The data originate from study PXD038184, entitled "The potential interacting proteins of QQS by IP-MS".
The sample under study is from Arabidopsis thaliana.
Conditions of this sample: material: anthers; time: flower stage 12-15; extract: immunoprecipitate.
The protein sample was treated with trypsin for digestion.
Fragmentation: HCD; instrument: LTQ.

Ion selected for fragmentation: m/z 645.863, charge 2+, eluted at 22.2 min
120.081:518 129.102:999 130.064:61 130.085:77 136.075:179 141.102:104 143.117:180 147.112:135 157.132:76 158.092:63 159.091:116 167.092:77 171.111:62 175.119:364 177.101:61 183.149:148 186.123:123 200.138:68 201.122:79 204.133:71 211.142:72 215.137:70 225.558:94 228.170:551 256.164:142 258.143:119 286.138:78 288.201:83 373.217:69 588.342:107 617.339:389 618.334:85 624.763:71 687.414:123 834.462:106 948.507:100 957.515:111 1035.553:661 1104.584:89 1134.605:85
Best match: [+57.0215]-VVSNFVAQTIR 80% / another sequence or form 20%
Neutral mass: 1289.711 Da
Assigned peaks:
175.119: y1
288.201: y2
588.342: y5
687.414: y6
834.462: y7
948.507: y8
1035.553: y9
1134.605: y10
256.164: b2
158.092: y1-NH3
129.102: a1
228.170: a2
143.117: int(VA-CO)
171.111: int(VA)
215.137: int(TI)
120.081: immonium F